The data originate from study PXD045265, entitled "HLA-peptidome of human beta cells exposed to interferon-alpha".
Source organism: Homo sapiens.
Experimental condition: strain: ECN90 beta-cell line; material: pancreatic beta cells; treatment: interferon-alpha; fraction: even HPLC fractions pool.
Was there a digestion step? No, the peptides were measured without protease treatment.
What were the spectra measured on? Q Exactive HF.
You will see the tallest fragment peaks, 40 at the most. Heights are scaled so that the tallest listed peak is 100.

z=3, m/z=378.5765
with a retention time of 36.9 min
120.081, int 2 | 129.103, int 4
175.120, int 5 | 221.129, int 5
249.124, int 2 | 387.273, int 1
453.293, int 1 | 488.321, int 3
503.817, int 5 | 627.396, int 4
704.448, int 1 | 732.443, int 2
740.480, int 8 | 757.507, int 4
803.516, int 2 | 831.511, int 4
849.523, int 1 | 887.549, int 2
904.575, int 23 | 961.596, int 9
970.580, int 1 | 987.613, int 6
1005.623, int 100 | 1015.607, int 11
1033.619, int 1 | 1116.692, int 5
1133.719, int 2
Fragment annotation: immonium F (120.081), y1 (175.120), internal TF-CO (221.129), internal TF (249.124), y3 (387.273), y4 (488.321), y5-NH3 (627.396), y6-NH3 (740.480), y6 (757.507), y7-NH3 (887.549), y7 (904.575), y8-H2O (987.613), y8 (1005.623), p (1133.719)
Possible peptides: {"KTFLRTLVR": 0.99}
Mods: none
Formula: C52H92N16O12
Theoretical neutral mass: 1132.7081 Da
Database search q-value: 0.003
Order taken from the database: L4-R5, L7-V8